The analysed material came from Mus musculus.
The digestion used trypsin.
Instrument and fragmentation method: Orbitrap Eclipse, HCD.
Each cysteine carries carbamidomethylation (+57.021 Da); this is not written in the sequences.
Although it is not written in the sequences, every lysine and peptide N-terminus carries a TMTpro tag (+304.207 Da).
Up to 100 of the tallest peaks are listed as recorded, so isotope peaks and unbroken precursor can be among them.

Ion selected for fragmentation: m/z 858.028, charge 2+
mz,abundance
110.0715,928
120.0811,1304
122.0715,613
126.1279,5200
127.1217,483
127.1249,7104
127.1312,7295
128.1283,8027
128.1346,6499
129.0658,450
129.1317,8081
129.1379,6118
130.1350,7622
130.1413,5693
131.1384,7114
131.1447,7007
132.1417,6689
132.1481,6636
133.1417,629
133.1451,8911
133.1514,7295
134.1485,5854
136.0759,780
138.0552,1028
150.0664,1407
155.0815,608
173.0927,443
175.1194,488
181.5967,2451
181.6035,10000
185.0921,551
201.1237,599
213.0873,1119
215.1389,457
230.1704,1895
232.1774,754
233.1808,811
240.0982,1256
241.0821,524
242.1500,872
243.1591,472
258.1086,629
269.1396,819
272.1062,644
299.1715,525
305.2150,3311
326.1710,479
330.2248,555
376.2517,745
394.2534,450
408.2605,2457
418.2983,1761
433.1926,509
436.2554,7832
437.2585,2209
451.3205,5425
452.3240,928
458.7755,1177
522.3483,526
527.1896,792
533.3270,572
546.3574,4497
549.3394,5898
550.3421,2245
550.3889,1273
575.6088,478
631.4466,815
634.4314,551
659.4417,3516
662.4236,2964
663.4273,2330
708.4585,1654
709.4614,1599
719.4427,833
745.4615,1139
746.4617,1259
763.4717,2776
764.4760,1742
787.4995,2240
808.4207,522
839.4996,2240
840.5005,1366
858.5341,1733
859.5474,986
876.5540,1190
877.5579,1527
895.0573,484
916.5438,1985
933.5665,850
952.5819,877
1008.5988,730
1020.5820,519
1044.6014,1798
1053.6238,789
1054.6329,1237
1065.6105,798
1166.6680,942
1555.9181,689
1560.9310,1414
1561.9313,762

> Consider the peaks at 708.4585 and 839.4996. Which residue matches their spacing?
A residue mass of 131.0405, that of methionine (M), matches the observed gap of 131.0411.

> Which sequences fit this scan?
MLITIMGTVK
Reliability: very strong

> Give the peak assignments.
133.1451 = reporter ion | 129.1317 = reporter ion | 128.1283 = reporter ion | 436.2554 = b1 | 130.1350 = reporter ion | 127.1312 = reporter ion | 133.1514 = reporter ion | 131.1384 = reporter ion | 127.1249 = reporter ion | 131.1447 = reporter ion | 132.1417 = reporter ion | 132.1481 = reporter ion | 128.1346 = reporter ion | 129.1379 = reporter ion | 549.3394 = b2 | 134.1485 = reporter ion | 130.1413 = reporter ion | 451.3205 = y1 | 126.1279 = reporter ion | 305.2150 = whole tag | 662.4236 = b3 | 763.4717 = b4 | 408.2605 = a1 | 663.4273 = b3 isotope | 550.3421 = b2 isotope | 839.4996 = y5 | 437.2585 = b1 isotope | 764.4760 = b4 isotope | 708.4585 = y4 | 840.5005 = y5 isotope | 550.3889 = y2 | 876.5540 = b5 | 745.4615 = b4-H2O | 452.3240 = y1 isotope | 952.5819 = y6 | 1053.6238 = y7 | 133.1417 = reporter ion | 634.4314 = a3 | 127.1217 = reporter ion

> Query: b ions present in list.
b1, b2, b3, b4 and b5.

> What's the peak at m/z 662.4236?
At m/z 662.4236: b3, corresponding to the first 3 residues (MLI), charge 1+.

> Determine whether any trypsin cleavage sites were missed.
No missed sites.

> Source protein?
Galectin-3 (Lgals3, P16110), residues 144 to 153.